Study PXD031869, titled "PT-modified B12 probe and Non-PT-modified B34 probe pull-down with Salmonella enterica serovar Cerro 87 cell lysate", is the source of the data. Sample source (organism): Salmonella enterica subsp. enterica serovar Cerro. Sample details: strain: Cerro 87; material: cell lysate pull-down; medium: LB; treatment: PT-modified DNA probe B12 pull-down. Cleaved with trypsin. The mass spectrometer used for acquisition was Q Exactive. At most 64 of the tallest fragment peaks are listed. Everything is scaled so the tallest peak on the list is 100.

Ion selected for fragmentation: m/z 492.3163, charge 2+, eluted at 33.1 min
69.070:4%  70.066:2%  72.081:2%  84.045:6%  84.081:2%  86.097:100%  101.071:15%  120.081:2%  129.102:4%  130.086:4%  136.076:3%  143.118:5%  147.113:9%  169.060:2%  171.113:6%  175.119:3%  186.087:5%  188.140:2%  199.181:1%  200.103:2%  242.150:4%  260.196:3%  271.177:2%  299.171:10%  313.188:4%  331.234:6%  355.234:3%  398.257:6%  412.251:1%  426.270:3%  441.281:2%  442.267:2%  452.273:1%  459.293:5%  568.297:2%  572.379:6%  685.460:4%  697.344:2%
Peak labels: 147.113: y1, 260.196: y2, 331.234: y3, 459.293: y4, 572.379: y5, 685.460: y6, 171.113: b2, 299.171: b3, 412.251: b4, 129.102: y1-18, 130.086: y1-17, 441.281: y4-18, 442.267: y4-17, 143.118: a2, 271.177: a3, 186.087: GQ internal, 200.103: QA internal, 242.150: QL internal, 313.188: LQA internal, 355.234: QLL internal, 426.270: LLQA internal, 84.045: imm(Q-17), 84.081: imm(K-17), 86.097: imm(L/I), 101.071: imm(Q)
Peptide call: IGQLLQALK
Reliability: very high
Close rivals: none close
Mods: none
Formula: C45H82N12O12
Calculated monoisotopic mass: 982.6175 Da
Error: +0.5 ppm
Bond coverage: 7 of 8
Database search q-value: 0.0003
Protein match: DNA-binding transcriptional repressor DeoR (deoR, A0A2T9QAV6)
Residues: 9-17
Neutral mass: 982.618 Da